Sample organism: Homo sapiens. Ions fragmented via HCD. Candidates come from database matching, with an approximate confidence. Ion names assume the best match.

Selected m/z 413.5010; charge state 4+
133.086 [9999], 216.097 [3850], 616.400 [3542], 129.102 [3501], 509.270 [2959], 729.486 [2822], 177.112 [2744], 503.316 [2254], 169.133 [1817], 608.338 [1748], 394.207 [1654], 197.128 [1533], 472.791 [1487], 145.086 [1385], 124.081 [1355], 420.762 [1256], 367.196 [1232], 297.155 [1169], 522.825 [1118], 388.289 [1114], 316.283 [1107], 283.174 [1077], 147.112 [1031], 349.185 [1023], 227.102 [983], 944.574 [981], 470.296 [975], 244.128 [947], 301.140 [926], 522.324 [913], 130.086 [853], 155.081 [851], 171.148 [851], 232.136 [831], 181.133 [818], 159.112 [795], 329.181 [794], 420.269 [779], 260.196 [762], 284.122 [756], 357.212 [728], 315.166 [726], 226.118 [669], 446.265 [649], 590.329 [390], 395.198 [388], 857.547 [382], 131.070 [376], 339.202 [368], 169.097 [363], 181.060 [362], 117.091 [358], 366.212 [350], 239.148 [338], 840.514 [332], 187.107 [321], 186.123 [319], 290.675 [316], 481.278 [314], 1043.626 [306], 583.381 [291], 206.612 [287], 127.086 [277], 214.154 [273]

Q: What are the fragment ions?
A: 147.11 y1 | 260.20 y2 | 388.29 y3 | 503.32 y4 | 616.40 y5 | 729.49 y6 | 857.55 y7 | 944.57 y8 | 472.79 y8^2+ | 522.32 y9^2+ | 186.12 b2 | 283.17 b3 | 206.61 b4^2+ | 509.27 b5 | 608.34 b6 | 129.10 y1-H2O | 130.09 y1-NH3 | 840.51 y7-NH3 | 420.27 y7-H2O^2+ | 420.76 y7-NH3^2+ | 169.10 b2-NH3 | 133.09 b3-H2O^2+ | 394.21 b4-H2O | 590.33 b6-H2O | 481.28 a5 | 127.09 int(GP-CO) | 155.08 int(GP) | 159.11 int(VS-CO) | 169.13 int(PV-CO) | 187.11 int(VS) | 197.13 int(PV) | 216.10 int(SQ) | 227.10 int(PE) | 244.13 int(DK) | 284.12 int(GPE) | 297.16 int(VSQ-H2O) | 315.17 int(VSQ) | 329.18 int(SQI) | 357.21 int(IDK) | 470.30 int(IIDK) | 522.83 y9^2+ isotope

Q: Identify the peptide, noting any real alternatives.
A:
  KGPEPVVSQIIDKLK (confidence 0.99)

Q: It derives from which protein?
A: Glypican-3 (GPC3, P51654), residues 453 to 467.

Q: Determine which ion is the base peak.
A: The annotation at m/z 133.086 is b3-H2O^2+, which stands for the first 3 residues (KGP), charge 2+ after loss of water.

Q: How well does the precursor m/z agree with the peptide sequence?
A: The error is +2.0 ppm relative to the theoretical m/z of 413.5002.